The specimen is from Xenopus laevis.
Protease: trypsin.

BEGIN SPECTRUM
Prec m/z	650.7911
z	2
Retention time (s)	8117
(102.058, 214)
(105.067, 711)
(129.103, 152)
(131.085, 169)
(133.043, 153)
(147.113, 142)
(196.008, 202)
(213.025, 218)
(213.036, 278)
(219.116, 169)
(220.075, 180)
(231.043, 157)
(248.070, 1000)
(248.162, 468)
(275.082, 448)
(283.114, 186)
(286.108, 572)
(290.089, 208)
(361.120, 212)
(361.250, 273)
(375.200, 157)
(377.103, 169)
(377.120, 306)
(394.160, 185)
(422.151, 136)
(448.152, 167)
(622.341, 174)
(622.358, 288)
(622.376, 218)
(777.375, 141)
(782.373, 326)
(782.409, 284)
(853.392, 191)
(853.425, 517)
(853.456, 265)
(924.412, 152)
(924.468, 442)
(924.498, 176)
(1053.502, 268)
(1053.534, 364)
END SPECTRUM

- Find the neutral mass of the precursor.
  1299.568 Da, the result of (m/z minus 1.00728) times 2.

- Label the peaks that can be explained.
  * 102.058 = immonium E
* 129.103 = y1-H2O
* 133.043 = immonium C(cam)
* 147.113 = y1
* 220.075 = a2
* 248.070 = b2
* 248.162 = y2
* 275.082 = internal-C[+57.0215]GG
* 361.120 = internal-C[+57.0215]EA
* 361.250 = y3
* 375.200 = internal-GGFL
* 377.120 = b3
* 422.151 = internal-C[+57.0215]GGF
* 448.152 = b4
* 622.358 = y6
* 782.373 = y7
* 853.425 = y8
* 924.468 = y9
* 1053.502 = y10

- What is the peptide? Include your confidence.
  SC[+57.0215]EAAC[+57.0215]GGFLTK
How sure: 99%

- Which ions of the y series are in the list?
  y1, y2, y3, y6, y7, y8, y9 and y10.

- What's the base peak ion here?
  The ion at m/z 248.070 is b2, corresponding to the first 2 residues (SC), charge 1+.

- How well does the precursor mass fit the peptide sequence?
  Since the calculated m/z is 650.7867, the error works out to +6.8 ppm.

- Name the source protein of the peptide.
  Bone morphogenetic protein 1 (bmp1, P98070), residues 549 to 560 (other genes whose proteins hold it: 3).